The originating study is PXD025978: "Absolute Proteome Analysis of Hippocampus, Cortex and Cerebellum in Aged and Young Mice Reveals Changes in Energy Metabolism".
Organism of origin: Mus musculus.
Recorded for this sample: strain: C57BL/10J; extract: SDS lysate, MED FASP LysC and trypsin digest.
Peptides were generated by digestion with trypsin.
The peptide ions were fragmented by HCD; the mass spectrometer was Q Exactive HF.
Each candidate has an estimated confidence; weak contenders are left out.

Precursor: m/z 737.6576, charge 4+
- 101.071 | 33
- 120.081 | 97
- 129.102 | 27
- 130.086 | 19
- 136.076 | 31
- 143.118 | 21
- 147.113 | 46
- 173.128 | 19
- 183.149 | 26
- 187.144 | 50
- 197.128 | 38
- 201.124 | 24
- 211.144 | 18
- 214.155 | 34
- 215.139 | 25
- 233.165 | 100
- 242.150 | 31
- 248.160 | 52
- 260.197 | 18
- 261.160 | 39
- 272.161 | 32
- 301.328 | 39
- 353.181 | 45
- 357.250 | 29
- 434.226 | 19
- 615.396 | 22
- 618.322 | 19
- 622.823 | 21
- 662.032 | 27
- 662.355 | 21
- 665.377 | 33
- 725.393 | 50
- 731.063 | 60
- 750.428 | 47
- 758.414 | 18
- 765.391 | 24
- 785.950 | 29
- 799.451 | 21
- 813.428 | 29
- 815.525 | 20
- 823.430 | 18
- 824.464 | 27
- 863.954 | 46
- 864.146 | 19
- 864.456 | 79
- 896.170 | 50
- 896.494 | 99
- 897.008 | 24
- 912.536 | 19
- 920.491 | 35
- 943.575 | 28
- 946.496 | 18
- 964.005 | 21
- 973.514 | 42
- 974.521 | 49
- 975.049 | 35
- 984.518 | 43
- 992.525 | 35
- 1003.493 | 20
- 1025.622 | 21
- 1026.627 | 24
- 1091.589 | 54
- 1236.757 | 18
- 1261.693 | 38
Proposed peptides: {"IFPMGDR[+0.9840]LYIGLAGLATDVQTVAQRLK": "25%", "IFPMGDRLYIGLAGLATDVQTVAQRLK isolated at M+1": "10%", "something else": "65%"}
Identified fragments under the best match: {"101.071": "immonium Q", "120.081": "immonium F", "129.102": "y1-H2O", "130.086": "y1-NH3", "136.076": "immonium Y", "147.113": "y1", "233.165": "a2", "242.150": "int. GLA", "260.197": "y2", "261.160": "b2", "272.161": "int. TVA", "615.396": "y5", "665.377": "y12++", "750.428": "y14++", "785.950": "y15++", "864.146": "y24+++", "896.494": "y25+++", "943.575": "y8", "1025.622": "y9-NH3", "1026.627": "y9-NH3 isotope"}